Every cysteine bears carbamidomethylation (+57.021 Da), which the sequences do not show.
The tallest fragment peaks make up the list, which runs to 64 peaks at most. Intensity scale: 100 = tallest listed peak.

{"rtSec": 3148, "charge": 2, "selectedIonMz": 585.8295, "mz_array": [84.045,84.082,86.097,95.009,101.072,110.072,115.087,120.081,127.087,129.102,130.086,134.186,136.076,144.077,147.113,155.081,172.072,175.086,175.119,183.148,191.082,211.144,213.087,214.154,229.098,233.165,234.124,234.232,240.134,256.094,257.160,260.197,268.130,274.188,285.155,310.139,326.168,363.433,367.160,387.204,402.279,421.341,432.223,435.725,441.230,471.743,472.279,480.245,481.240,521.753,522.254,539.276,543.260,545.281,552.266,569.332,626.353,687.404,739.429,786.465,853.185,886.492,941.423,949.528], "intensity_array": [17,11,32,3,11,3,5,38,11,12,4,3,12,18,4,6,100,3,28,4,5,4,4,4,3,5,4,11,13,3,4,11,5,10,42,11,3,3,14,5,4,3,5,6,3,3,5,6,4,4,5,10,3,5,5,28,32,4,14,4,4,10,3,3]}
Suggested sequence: [Carbamyl]-QIFIGPPDIK (prob. 99%)
PTMs: carbamylation on the N-terminus
Error: -0.0 ppm
Explained intensity: 68%
Bonds covered: 8 of 9
Species: Homo sapiens
Measured neutral mass: 1169.644 Da
Residues whose order the peaks leave open: P7-D8
Matched peaks: 147.113 = y1 | 260.197 = y2 | 472.279 = y4 | 569.332 = y5 | 626.353 = y6 | 739.429 = y7 | 886.492 = y8 | 172.072 = b1 | 285.155 = b2 | 432.223 = b3 | 129.102 = y1-H2O | 130.086 = y1-NH3 | 268.130 = b2-NH3 | 144.077 = a1 | 257.160 = a2 | 127.087 = int(GP-CO) | 155.081 = int(GP) | 213.087 = int(PD) | 310.139 = int(PPD) | 326.168 = int(PDI) | 367.160 = int(GPPD) | 84.045 = immonium Q-NH3 | 84.082 = immonium K-NH3 | 86.097 = immonium L/I | 101.072 = immonium Q | 120.081 = immonium F

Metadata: The sample is from Homo sapiens. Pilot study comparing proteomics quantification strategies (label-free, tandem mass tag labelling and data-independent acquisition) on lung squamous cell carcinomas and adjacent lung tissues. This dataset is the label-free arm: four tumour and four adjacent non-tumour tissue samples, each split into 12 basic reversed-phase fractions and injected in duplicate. Sample details: material: lung tissue; clinical group: lung squamous cell carcinoma tumor; method: label-free LC-MS/MS, Q Exactive, basic reversed-phase fractionation; fraction: bRPLC fraction 09. The enzyme used for digestion was trypsin. Fragmentation | HCD.